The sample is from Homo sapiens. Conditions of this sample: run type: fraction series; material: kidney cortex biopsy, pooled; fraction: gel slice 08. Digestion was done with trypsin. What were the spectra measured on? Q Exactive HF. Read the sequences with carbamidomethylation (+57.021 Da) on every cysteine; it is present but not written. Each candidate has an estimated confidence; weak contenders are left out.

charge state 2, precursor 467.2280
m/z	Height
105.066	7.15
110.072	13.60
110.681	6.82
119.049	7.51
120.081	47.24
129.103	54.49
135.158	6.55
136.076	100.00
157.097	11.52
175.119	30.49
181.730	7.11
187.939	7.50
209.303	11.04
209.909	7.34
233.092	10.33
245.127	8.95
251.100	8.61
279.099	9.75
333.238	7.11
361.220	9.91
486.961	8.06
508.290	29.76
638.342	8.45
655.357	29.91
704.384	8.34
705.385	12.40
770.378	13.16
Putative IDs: {"YDFFVSR": 0.99}
Molecular formula: C45H60N10O12; Intensity explained: 60%; Bond coverage: 5 of 6; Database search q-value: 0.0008; Order taken from the database: V5-S6
Peak annotations: imm Y = 136.076 | imm F = 120.081 | y1 = 175.119 | y5 = 655.357 | y4 = 508.290 | y6 = 770.378 | y3 = 361.220 | b2 = 279.099 | y2-NH3 = 245.127 | a2 = 251.100